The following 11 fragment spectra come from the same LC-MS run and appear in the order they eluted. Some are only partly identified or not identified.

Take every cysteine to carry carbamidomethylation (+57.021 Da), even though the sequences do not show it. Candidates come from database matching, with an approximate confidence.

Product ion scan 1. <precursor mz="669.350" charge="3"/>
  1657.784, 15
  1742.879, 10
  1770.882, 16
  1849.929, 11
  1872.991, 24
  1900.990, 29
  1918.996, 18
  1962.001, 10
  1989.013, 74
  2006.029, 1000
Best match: RGASQAGMTGYGRPRQIIS, probability 0.60; other, probability 0.40
Fragment ions:
1849.929,y18
1900.990,b18
1657.784,b16-17
1770.882,b17-17
1872.991,a18
2006.029,prec

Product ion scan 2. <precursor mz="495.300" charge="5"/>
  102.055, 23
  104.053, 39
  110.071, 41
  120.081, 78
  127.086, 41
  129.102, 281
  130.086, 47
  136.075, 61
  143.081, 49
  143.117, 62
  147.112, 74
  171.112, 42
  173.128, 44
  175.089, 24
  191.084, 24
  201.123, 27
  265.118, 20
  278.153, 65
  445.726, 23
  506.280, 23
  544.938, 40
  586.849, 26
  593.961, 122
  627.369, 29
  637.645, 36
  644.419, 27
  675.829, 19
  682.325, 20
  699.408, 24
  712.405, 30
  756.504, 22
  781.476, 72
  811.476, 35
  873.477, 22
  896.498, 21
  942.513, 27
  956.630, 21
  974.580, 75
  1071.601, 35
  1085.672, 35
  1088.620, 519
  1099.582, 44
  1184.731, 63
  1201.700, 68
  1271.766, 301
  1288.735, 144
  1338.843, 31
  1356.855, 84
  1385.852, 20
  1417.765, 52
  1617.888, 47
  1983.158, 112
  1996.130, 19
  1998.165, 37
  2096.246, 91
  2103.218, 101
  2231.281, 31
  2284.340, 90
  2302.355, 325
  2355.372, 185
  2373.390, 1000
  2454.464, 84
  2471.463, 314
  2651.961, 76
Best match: VAAKKTKKSLESINSRLQLVMK, probability 0.99
From protein: Large ribosomal subunit protein eL30 (Rpl30, P62889); Stretches of unproven order: A3-K4, K5-K8, S9-L10, S15-Q18
Fragment ions:
147.112,y1
278.153,y2
974.580,y8
1088.620,y9
1201.700,y10
1288.735,y11
1417.765,y12
1617.888,y14
2103.218,y18
2302.355,y20
2373.390,y21
171.112,b2
1184.731,b11
1271.766,b12
1983.158,b18
2096.246,b19
129.102,y1-18
130.086,y1-17
1071.601,y9-17
2284.340,y20-18
2355.372,y21-18
143.117,a2
143.081,internal AA
173.128,internal SL-28
201.123,internal SL
102.055,imm(E)
104.053,imm(M)

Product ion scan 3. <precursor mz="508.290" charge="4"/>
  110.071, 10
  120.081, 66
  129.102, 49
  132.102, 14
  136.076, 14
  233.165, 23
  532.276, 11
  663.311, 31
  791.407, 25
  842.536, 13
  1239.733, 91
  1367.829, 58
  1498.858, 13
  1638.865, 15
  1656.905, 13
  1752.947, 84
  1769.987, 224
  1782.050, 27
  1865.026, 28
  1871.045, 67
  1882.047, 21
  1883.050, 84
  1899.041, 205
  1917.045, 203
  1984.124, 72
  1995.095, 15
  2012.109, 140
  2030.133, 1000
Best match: FIGRLVRPKGDKMRDEL, probability 0.90
From protein: Serpin H1 (Serpinh1, P19324); Stretches of unproven order: I2-R7, P8-D11, R14-D15
Fragment ions:
132.102,y1
532.276,y4
663.311,y5
791.407,y6
1883.050,y16
842.536,b7
1239.733,b11
1367.829,b12
1498.858,b13
1769.987,b15
1899.041,b16
1752.947,b15-17
233.165,a2
1871.045,a16
2030.133,prec
120.081,imm(F)

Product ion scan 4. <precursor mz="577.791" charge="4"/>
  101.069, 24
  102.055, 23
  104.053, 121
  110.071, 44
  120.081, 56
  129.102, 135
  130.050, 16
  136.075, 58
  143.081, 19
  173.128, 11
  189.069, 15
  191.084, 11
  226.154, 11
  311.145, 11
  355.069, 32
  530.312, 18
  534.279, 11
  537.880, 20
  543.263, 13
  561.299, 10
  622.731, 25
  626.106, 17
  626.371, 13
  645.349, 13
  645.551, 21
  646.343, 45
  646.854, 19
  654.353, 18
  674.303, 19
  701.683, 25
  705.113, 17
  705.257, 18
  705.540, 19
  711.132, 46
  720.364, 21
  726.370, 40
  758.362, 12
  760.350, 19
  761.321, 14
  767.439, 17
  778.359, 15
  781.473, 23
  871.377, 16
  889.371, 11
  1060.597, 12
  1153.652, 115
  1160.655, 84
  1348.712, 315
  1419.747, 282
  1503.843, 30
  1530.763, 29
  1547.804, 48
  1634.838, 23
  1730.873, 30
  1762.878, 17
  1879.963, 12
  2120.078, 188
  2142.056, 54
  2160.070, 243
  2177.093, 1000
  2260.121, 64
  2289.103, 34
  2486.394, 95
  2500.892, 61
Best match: MGSNRGASQAGMTGYGRPRQII, probability 0.90
From protein: Transgelin (Tagln, P37804); Stretches of unproven order: S3-A7, T13-I22
Fragment ions:
1160.655,y10
646.343,y11^2
1348.712,y12
1419.747,y13
1547.804,y14
1634.838,y15
2120.078,y20
2177.093,y21
726.370,y21^3
189.069,b2
674.303,b7
2160.070,y21-17
871.377,b9-18
104.053,imm(M)
136.075,imm(Y)

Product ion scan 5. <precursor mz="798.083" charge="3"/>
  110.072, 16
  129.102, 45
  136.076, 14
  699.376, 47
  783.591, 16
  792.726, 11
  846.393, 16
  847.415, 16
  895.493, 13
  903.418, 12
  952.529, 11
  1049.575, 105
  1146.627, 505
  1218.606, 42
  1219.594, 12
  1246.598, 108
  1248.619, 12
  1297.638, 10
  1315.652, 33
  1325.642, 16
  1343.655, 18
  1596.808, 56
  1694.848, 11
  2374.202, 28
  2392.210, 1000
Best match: (ac)-SGESSRSLGKGSAPPGPVPEGQIR, probability 0.90
From protein: Glutathione S-transferase omega-1 (Gsto1, O09131); Stretches of unproven order: S1-L8, K10-A13, P17-V18, P19-R24
Fragment ions:
699.376,y6
895.493,y8
952.529,y9
1049.575,y10
1146.627,y11
846.393,b8
903.418,b9
1246.598,b13
1343.655,b14
1325.642,b14-18
1218.606,a13
1315.652,a14
2392.210,prec

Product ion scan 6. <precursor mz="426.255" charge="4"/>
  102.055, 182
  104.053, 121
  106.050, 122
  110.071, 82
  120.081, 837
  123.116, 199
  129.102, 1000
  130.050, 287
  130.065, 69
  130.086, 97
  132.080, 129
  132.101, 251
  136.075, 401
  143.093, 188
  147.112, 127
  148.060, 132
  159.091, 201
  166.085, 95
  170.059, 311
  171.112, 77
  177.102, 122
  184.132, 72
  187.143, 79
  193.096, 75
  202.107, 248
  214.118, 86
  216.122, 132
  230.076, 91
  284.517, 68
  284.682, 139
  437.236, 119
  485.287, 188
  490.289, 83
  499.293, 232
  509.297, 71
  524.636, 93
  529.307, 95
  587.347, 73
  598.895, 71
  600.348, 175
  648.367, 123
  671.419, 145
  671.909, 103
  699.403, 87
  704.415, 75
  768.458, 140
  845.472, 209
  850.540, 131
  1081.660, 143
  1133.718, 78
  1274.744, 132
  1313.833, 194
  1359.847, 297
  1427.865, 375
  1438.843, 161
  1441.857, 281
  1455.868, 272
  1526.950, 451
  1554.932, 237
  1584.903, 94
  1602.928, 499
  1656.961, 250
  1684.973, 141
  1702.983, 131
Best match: VNEYKRIVLLRGLE, probability 0.95
Stretches of unproven order: K5-L9, L10-G12
Fragment ions:
148.060,y1
587.347,y5
598.895,y10^2
1359.847,y11
1602.928,y13
214.118,b2
1441.857,b12
1554.932,b13
130.050,y1-18
671.419,y11-18^2
671.909,y11-17^2
1584.903,y13-18
1526.950,a13
102.055,imm(E)
136.075,imm(Y)

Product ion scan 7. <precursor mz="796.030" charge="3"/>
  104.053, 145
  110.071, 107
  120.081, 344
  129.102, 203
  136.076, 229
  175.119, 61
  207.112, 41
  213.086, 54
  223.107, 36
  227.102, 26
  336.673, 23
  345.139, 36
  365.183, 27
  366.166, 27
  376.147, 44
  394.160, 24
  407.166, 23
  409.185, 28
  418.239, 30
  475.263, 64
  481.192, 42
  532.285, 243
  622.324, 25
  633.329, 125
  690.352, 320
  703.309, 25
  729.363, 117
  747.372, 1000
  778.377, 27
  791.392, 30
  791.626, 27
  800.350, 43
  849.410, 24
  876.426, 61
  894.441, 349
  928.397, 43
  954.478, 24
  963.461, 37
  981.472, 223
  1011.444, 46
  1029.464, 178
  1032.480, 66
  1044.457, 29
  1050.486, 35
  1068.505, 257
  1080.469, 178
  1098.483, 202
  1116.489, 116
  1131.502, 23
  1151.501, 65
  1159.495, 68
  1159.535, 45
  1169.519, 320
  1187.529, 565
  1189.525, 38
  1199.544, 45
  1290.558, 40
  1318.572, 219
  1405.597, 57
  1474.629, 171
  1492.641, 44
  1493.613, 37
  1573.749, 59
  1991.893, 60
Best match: (ac)-TSYSYRQTSAMSSFGGTGGGSVR, probability 0.99
From protein: Keratin, type I cytoskeletal 19 (Krt19, P19001); Stretches of unproven order: T1-Y3, Y5-R6, Q7-T8, G20-V22
Fragment ions:
175.119,y1
418.239,y4
475.263,y5
532.285,y6
633.329,y7
690.352,y8
747.372,y9
894.441,y10
981.472,y11
1068.505,y12
1199.544,y13
394.160,b3
481.192,b4
800.350,b6
1029.464,b8
1116.489,b9
1187.529,b10
1318.572,b11
1405.597,b12
703.309,b12^2
1492.641,b13
336.673,y8-18^2
729.363,y9-18
365.183,y9-18^2
876.426,y10-18
963.461,y11-18
1050.486,y12-18
213.086,b2-18
376.147,b3-18
1011.444,b8-18
1098.483,b9-18
1169.519,b10-18
1474.629,b13-18
366.166,a3
1159.535,a10
104.053,imm(M)
120.081,imm(F)
136.076,imm(Y)

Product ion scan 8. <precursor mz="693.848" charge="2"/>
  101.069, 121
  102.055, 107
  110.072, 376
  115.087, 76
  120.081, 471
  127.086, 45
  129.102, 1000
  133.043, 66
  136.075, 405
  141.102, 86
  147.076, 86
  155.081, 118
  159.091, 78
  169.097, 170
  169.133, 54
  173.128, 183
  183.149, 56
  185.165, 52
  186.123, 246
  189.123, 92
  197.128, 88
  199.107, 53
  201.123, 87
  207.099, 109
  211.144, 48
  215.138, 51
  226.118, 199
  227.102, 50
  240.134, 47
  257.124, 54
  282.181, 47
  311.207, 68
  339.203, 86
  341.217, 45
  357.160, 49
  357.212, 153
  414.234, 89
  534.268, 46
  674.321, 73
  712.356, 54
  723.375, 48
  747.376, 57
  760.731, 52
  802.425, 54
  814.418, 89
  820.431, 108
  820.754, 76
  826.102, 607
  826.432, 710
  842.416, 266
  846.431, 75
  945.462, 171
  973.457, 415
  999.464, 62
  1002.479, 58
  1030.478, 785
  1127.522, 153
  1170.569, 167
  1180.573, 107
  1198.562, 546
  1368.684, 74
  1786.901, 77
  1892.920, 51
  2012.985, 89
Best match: SLERMGPAMGPALG, probability 0.99
From protein: Heterogeneous nuclear ribonucleoprotein M (Hnrnpm, Q9D0E1); Stretches of unproven order: S1-L2, E3-G6, P7-A8, L13-G14
Fragment ions:
189.123,y2
357.212,y4
414.234,y5
201.123,b2
674.321,b6
842.416,b8
973.457,b9
1030.478,b10
1127.522,b11
1198.562,b12
339.203,y4-18
173.128,a2
814.418,a8
945.462,a9
1002.479,a10
1170.569,a12
226.118,internal GPA
282.181,internal PAL
357.160,internal MGPA
102.055,imm(E)

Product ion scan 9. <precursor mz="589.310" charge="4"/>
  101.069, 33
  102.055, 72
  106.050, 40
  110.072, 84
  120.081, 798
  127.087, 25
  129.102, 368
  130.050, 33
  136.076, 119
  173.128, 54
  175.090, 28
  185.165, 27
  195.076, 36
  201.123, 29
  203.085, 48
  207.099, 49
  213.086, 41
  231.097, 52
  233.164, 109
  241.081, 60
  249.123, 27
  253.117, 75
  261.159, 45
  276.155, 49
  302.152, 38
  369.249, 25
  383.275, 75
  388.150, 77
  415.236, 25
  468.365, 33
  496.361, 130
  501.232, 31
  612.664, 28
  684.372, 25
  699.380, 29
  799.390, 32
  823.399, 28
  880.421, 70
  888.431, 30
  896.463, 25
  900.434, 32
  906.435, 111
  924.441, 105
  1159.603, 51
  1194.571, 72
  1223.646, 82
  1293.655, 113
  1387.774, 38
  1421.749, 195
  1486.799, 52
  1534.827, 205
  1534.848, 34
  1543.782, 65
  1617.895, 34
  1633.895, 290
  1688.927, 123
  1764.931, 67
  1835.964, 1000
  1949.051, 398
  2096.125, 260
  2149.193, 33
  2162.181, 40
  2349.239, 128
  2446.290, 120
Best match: EEFLAMVIKVGVASHKDSHKE, probability 0.99
From protein: Protein S100-A8 (S100a8, P27005); Stretches of unproven order: G11-A13, H15-H19, K20-E21
Fragment ions:
276.155,y2
880.421,y7
1194.571,y11
1293.655,y12
1421.749,y13
1534.827,y14
1633.895,y15
1764.931,y16
1835.964,y17
612.664,y17^3
1949.051,y18
2096.125,y19
699.380,y19^3
1387.774,b13
130.050,y1-18
241.081,b2-18
388.150,b3-18
501.232,b4-18
102.055,a1
231.097,a2
175.090,internal AM-28
203.085,internal AM
233.164,internal FL-28
261.159,internal FL
302.152,internal AMV
415.236,internal LAMV
110.072,imm(H)
120.081,imm(F)

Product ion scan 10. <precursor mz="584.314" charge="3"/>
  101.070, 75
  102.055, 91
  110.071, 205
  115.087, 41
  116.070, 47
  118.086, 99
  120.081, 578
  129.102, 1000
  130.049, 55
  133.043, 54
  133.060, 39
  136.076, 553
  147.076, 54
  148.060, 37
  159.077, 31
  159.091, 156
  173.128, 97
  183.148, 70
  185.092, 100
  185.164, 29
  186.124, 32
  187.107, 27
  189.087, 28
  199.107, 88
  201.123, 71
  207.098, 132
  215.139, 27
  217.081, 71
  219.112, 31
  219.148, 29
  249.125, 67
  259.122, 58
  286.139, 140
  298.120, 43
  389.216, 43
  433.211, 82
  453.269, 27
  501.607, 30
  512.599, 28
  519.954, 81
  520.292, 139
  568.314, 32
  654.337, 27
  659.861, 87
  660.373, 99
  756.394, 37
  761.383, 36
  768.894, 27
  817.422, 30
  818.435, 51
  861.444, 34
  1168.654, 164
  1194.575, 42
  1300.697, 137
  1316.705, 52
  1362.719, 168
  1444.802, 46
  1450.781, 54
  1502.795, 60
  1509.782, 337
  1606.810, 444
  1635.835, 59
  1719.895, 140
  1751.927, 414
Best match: (ac)-AKFIRNFAEKAPSMV, probability 0.90
From protein: ATP synthase F(0) complex subunit g, mitochondrial (Atp5mg, Q9CPQ8); Stretches of unproven order: A1-K2, I4-A8, E9-A11, P12-S13
Fragment ions:
118.086,y1
249.125,y2
433.211,y4
761.383,y7
1362.719,y12
1509.782,y13
389.216,b3
659.861,b11^2
1502.795,b13
817.422,b14^2
1300.697,b11-18
102.055,imm(E)
120.081,imm(F)

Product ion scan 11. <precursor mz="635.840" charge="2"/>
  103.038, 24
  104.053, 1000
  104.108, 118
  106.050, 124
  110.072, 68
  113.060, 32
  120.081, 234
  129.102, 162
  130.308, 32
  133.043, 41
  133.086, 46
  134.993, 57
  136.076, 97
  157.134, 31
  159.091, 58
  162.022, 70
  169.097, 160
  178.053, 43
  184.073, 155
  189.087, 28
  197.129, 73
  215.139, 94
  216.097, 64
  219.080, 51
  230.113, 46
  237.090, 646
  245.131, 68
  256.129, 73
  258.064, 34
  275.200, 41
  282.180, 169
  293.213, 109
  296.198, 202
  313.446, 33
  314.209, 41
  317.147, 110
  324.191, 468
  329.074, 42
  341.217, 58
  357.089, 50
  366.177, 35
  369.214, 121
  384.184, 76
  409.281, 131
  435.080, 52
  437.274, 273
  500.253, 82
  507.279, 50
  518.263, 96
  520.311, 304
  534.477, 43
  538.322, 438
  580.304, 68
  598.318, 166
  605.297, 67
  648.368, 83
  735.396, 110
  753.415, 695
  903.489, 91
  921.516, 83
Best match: (pyro)-QIVLTQSPAIMS, probability 0.98
Stretches of unproven order: Q1-V3, P8-I10
Fragment ions:
106.050,y1
237.090,y2
518.263,y5
605.297,y6
324.191,b3
437.274,b4
538.322,b5
753.415,b7
219.080,y2-18
500.253,y5-18
520.311,b5-18
648.368,b6-18
735.396,b7-18
903.489,b9-18
197.129,a2
296.198,a3
409.281,a4
169.097,internal PA
215.139,internal LT
216.097,internal QS
230.113,internal TQ
245.131,internal IM
256.129,internal SPA
282.180,internal PAI
314.209,internal VLT
317.147,internal TQS
369.214,internal SPAI
384.184,internal QSPA
104.053,imm(M)

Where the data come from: Sample species: Mus musculus. Conditions of this sample: extract: 80% acetonitrile supernatant, HLB solid phase extraction, reduced and alkylated peptides. Protease digestion: not performed. The spectra were recorded on Q Exactive.